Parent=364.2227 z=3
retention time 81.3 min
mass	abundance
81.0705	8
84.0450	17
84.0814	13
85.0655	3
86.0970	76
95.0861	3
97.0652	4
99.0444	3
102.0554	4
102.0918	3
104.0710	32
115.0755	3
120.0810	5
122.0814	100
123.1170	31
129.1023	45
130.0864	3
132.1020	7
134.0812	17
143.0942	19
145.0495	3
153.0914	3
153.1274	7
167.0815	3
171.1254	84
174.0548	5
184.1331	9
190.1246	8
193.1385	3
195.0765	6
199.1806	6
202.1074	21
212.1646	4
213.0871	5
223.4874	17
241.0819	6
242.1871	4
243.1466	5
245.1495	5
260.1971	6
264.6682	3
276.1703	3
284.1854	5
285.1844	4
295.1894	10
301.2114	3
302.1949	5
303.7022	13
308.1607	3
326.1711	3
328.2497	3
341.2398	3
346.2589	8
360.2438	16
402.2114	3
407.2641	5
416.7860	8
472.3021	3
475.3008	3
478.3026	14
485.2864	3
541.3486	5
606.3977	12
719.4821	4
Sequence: EEILKAFKL
Posterior probability: 99%
Modified residues: none | Theoretical neutral mass: 1089.6434 Da | Backbone bonds with an ion: 7 of 8 | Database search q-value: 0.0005 | Residues whose order the peaks leave open: none
Labelled peaks: y1 132.10, y2 260.20, y3 407.26, y4 478.30, y5 606.40, y5^2+ 303.70, y6 719.48, y6^2+ 360.24, y7^2+ 416.79, y2-18 242.19, y5-17^2+ 295.19, y8-18^2+ 472.30, b2-18 241.08, a1 102.06, internal-KAFK 475.30, Imm-E-18 84.05, Imm-K-17 84.08, Imm-L/I 86.10, Imm-F 120.08

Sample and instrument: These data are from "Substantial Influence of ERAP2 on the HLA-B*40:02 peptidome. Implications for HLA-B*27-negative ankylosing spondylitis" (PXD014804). Sample species: Homo sapiens. Recorded for this sample: strain: HMy2.C1R transfected with HLA-B*40:02; material: B lymphoblastoid cells; extract: HLA class I-bound peptides (W6/32 immunoaffinity, acid elution). Protease digestion: not performed. MS instrument: Q Exactive | fragmentation: HCD.